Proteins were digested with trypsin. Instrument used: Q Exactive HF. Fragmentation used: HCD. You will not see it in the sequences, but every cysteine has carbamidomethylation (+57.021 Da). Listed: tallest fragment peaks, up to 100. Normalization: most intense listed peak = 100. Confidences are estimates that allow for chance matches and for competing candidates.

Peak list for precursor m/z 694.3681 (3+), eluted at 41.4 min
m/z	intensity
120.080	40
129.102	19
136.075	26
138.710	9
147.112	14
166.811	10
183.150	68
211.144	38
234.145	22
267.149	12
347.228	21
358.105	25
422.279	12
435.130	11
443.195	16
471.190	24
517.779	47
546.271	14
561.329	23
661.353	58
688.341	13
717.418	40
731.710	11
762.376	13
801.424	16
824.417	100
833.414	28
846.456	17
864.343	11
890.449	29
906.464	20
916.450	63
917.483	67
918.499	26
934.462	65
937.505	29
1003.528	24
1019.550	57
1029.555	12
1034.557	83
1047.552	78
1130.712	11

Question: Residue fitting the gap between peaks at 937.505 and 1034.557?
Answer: A residue mass of 97.053, that of proline (P), matches the observed gap of 97.052.

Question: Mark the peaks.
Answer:
ion	m/z
y1	147.11
y2	234.15
y3	347.23
y6	661.35
y7	824.42
y8	937.51
y9	1034.56
y9++	517.78
b6	762.38
b7	833.41
b8	934.46
b9	1047.55
y1-H2O	129.10
b8-H2O	916.45
a8	906.46
a9	1019.55
LP-CO internal	183.15
LP internal	211.14
imm(F)	120.08
imm(Y)	136.08

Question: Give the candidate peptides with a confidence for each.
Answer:
  DTLRFEATLPLYGQELSK (confidence 99%)

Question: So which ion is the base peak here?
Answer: The peak at m/z 824.417 is assigned to y7, which represents the last 7 residues (YGQELSK), charge 1+.